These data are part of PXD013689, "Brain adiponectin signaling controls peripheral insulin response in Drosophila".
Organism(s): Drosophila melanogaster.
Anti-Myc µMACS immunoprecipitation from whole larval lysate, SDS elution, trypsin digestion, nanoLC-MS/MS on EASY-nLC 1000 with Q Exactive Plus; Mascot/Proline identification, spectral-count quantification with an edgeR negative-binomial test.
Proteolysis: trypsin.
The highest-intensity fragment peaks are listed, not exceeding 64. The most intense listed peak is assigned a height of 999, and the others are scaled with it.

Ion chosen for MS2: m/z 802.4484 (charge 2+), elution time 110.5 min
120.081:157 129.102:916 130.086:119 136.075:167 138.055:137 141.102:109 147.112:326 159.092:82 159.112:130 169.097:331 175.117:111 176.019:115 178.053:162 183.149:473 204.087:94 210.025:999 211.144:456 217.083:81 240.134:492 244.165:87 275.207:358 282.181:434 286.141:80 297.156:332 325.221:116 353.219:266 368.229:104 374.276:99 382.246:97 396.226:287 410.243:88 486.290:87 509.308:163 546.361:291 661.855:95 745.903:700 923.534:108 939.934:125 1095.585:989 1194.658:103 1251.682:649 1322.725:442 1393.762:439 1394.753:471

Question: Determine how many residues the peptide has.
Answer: Number of residues: 16.

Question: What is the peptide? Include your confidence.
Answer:
1. LPAAGVGDMFVATVKK (99%)

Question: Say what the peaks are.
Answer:
- imm F, 120.081
- y1-18, 129.102
- y1-17, 130.086
- int(PA-28), 141.102
- y1, 147.112
- int(PA), 169.097
- a2, 183.149
- b2, 211.144
- int(PAA), 240.134
- y2, 275.207
- b3, 282.181
- int(PAAG), 297.156
- a4, 325.221
- b4, 353.219
- y3, 374.276
- a5, 382.246
- int(PAAGV), 396.226
- b5, 410.243
- b6, 509.308
- y5, 546.361
- y13^2, 661.855
- y15^2, 745.903
- y8, 923.534
- y10, 1095.585
- y11, 1194.658
- y12, 1251.682
- y13, 1322.725
- y14, 1393.762